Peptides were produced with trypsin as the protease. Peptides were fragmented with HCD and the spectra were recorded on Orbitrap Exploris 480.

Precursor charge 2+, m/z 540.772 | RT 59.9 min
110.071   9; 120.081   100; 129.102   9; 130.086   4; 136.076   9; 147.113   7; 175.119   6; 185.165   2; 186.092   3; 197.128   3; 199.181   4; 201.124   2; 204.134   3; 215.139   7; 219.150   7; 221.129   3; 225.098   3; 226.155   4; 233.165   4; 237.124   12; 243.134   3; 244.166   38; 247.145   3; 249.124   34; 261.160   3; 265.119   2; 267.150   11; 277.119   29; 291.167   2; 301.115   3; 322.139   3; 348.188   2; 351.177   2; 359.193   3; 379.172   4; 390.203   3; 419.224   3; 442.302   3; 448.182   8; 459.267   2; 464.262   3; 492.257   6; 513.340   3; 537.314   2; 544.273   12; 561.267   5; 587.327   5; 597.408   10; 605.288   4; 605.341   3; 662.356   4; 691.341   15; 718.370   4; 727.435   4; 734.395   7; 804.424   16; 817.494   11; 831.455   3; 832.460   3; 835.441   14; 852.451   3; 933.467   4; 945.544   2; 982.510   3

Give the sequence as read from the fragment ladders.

The precursor m/z of 540.772 at charge 2+ translates to a neutral mass of 1079.529 Da.

Reading from the C-terminal end, the y series starts at water plus a proton (19.018):
y1 147.113: +128.095 = K
y2 244.166: +97.053 = P
y3 359.193: +115.027 = D
y5 544.273: +185.080 = possibly A + N, or G + Q (order not shown)
y6 691.341: +147.068 = F
y7 804.424: +113.083 = L/I
y8 933.467: +129.043 = E
From the final y ion to the full peptide (MH+): 147.07 = F

b ladder from the N-terminus, baseline proton = 1.007:
b2 277.119: +276.112 = possibly E + F (order not shown)
b3 390.203: +113.084 = L/I

These steps get as far as FELF<gap 185.080>DPK, leaving the gaps open. L stands for leucine or isoleucine, which have the same mass.

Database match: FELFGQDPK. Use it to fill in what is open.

185.080 Da is GQ, whose residues add up to 185.080.
Total: 1079.529 Da calculated, 1079.529 Da from the precursor.

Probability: 99%
Marked peaks:
immonium F 120.08
y1-H2O 129.10
y1-NH3 130.09
y1 147.11
int(EL-CO) 215.14
y2-H2O 226.16
int(LF-CO) 233.17
int(EL) 243.13
y2 244.17
a2 249.12
int(LF) 261.16
b2 277.12
int(GQD) 301.12
y3 359.19
b3 390.20
int(FGQD) 448.18
y5 544.27
y6 691.34
y7 804.42
y8 933.47
Probably co-isolated: FFPGSHLILGEAGSGK, charge 3, m/z 539.62; its peaks: y2 204.13, y3 291.17, y4 348.19, y5 419.22, y7 605.29, y8 718.37, y9 831.46